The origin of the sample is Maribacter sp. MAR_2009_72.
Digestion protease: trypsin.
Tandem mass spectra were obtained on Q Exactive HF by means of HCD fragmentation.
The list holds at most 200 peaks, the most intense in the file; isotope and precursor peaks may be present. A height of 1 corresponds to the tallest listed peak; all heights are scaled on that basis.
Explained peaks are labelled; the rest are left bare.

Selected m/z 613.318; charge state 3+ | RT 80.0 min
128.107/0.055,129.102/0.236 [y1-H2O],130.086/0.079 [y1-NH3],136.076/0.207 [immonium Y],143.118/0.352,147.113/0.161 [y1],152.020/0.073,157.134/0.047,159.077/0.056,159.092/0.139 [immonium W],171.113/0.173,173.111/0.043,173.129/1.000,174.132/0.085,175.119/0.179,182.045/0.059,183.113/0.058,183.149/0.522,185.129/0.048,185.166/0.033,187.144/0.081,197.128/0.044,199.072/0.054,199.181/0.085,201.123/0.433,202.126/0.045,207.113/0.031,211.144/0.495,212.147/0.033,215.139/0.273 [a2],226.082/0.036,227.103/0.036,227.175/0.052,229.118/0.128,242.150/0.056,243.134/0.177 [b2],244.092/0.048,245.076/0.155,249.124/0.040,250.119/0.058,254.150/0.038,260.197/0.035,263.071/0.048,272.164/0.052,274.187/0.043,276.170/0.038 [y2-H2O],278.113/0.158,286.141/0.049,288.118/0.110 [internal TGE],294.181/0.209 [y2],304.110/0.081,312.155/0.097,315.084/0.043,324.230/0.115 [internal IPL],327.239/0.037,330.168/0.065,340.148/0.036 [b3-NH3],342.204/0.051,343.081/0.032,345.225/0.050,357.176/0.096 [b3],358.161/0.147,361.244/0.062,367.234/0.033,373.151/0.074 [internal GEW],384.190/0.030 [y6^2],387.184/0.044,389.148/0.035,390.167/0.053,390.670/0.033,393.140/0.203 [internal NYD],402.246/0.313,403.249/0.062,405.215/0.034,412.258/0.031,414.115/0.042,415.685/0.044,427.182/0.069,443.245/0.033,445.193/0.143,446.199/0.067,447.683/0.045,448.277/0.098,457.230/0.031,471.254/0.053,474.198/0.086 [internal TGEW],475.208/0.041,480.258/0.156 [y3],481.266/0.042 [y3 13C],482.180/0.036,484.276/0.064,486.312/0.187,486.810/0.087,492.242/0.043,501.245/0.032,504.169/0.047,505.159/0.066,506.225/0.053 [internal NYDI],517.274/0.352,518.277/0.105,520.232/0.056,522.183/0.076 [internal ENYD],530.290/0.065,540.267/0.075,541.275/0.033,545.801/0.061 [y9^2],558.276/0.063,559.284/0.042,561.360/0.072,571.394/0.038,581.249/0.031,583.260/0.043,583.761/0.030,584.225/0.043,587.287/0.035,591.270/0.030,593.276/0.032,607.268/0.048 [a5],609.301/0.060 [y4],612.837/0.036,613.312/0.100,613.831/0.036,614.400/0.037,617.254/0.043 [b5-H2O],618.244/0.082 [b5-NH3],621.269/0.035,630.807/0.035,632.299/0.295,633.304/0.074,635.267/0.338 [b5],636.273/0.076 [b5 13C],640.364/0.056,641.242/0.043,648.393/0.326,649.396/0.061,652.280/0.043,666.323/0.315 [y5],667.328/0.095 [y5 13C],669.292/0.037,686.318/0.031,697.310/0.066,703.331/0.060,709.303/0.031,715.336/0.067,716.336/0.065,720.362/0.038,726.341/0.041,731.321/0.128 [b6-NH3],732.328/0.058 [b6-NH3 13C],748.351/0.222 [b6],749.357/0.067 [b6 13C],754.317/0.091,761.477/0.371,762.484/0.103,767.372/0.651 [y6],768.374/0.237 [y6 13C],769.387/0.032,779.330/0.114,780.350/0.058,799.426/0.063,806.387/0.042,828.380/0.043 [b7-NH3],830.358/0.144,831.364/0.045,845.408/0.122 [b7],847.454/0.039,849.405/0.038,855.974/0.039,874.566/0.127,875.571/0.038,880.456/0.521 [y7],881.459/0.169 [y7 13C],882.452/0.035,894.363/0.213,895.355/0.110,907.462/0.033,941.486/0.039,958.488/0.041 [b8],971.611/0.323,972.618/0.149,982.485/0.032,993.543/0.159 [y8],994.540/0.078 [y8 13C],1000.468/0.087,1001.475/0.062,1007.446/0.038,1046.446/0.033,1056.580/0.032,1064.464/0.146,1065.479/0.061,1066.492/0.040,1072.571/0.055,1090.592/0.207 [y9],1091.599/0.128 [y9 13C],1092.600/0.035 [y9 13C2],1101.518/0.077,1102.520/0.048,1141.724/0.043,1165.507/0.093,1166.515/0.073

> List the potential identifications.
  IENYDIPLITGEWFK	0.99

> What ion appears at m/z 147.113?
The ion y1 gives the peak at m/z 147.113; it corresponds to the last residue (K), charge 1+.

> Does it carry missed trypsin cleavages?
Missed sites: 0.

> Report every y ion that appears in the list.
y1, y2, y3, y4, y5, y6, y7, y8 and y9.

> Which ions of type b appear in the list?
b2, b3, b5, b6, b7 and b8.